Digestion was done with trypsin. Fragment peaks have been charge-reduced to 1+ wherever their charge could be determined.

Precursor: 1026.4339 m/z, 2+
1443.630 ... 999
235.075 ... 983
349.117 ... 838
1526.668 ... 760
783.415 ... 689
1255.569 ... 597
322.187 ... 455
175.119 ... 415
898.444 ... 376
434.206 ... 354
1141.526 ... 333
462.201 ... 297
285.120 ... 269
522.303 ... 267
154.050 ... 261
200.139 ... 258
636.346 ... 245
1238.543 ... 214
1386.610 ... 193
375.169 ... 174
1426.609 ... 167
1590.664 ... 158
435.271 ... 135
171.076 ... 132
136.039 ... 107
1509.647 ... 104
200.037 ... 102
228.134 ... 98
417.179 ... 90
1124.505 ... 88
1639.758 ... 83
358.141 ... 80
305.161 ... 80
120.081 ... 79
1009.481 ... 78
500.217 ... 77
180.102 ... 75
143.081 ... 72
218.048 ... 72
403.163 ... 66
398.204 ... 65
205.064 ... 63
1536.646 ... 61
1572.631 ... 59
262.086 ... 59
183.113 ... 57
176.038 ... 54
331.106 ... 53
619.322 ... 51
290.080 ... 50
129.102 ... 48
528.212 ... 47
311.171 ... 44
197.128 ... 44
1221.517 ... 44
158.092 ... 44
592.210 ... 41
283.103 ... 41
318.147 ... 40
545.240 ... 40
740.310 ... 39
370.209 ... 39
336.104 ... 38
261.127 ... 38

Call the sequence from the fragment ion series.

The precursor ion (m/z 1026.4339, charge 2+) has a neutral mass of 2050.853 Da.

y ladder, starting at 19.018 for water plus a proton, read from the C-terminus:
y1 175.119: +156.101 = R
y2 322.187: +147.068 = F
y3 435.271: +113.084 = L/I
y4 522.303: +87.032 = S
y5 636.346: +114.043 = N
y6 783.415: +147.069 = F
y7 898.444: +115.029 = D
y9 1141.526: +243.082 = tentatively D + Q, or E + N, or G + W, order unknown
y10 1255.569: +114.043 = N
y11 1386.610: +131.041 = M
y12 1443.630: +57.020 = G
y13 1590.664: +147.034 = M(+15.99)
Whole peptide (MH+) minus the last y ion: 461.20 = residues left unassigned

Starting from a proton (1.007), the b series reads from the N-terminus:
b2 235.075: +234.068 = tentatively M(+15.99) + S, order unknown
b3 349.117: +114.042 = N
b4 462.201: +113.084 = L/I

What the steps support is <gap 234.068>NLM[Oxidation]GMN<gap 243.082>DFNSLFR; they leave the rest open. Read L as L or I.

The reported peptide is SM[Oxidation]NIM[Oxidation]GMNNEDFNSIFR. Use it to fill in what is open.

SM[Oxidation] accounts for the 234.068 gap (calc. 234.067).
NE accounts for the 243.082 gap (calc. 243.086).
Calculated mass 2050.855 Da; observed 2050.853 Da.

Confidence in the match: 0.99
Peak identities: 120.081 [imm. F] | 158.092 [y1-NH3] | 171.076 [b2-CH4SO] | 175.119 [y1] | 200.139 [int NI-CO] | 205.064 [int M[Oxidation]G] | 228.134 [int NI] | 235.075 [b2] | 261.127 [int IM[Oxidation]] | 262.086 [int M[Oxidation]N] | 285.120 [b3-CH4SO] | 305.161 [y2-NH3] | 318.147 [int IM[Oxidation]G] | 322.187 [y2] | 331.106 [b3-H2O] | 336.104 [int M[Oxidation]GM] | 349.117 [b3] | 375.169 [int M[Oxidation]NI] | 398.204 [b4-CH4SO] | 434.206 [a4] | 435.271 [y3] | 462.201 [b4] | 522.303 [y4] | 545.240 [b5-CH4SO] | 592.210 [b5-NH3] | 619.322 [y5-NH3] | 636.346 [y5] | 783.415 [y6] | 898.444 [y7] | 1009.481 [y8-H2O] | 1124.505 [y9-NH3] | 1141.526 [y9] | 1238.543 [y10-NH3] | 1255.569 [y10] | 1386.610 [y11] | 1426.609 [y12-NH3] | 1443.630 [y12] | 1526.668 [y13-CH4SO] | 1590.664 [y13] | 1639.758 [y14-CH4SO]